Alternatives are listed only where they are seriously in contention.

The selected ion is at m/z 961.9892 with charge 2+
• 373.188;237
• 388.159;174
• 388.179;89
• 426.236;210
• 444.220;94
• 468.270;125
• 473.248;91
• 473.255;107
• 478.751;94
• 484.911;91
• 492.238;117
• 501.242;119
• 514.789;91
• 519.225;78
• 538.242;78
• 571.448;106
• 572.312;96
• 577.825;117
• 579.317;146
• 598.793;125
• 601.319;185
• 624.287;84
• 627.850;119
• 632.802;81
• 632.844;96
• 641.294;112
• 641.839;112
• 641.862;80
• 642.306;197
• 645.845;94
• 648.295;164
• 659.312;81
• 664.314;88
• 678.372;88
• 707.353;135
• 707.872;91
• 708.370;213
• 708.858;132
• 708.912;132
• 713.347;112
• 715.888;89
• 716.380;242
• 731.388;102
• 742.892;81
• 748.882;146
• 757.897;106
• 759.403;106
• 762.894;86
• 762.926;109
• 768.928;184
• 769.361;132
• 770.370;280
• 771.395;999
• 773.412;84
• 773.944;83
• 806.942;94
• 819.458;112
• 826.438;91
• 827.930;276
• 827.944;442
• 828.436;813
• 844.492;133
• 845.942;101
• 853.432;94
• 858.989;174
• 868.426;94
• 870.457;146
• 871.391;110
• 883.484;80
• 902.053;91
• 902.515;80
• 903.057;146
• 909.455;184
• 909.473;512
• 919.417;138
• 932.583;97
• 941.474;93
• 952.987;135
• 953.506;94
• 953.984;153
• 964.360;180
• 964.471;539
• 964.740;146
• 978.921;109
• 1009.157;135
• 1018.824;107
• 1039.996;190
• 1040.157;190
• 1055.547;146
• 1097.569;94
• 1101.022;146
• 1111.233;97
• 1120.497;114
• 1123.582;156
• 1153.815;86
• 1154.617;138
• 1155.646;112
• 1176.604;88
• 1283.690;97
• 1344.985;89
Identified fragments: y5 641.294; y7 +GA 769.361; y8 +V 868.426; y10 +RV 1123.582; b9²⁺ 478.751; b10 +V 1055.547; b11 +V 1154.617; b11²⁺ 577.825; b13²⁺ +GA 641.839; b14²⁺ +M 707.353; b15²⁺ +Q 771.395; b16²⁺ +L 827.944; b17²⁺ +Y 909.473; y4-H2O 492.238; b13-H2O²⁺ 632.844; b15-NH3²⁺ 762.894; precursor-H2O²⁺ 952.987; int. MQL 373.188
Proposed sequence: TGISAQQNRVVGAMQLYS (prob. 0.99)
Elemental formula: C81H135N25O27S
Error: -2.2 ppm
Explained intensity: 26%
Cleavages seen: 9 of 17
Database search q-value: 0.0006
Neutral mass: 1921.964 Da
Residues whose order the peaks leave open: T1-N8, G12-A13

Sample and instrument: The sample was taken from Mus musculus. The sample: material: kidney; extract: endogenous peptide extract. Which protease was used? None; the peptides were measured undigested. Instrument = timsTOF HT.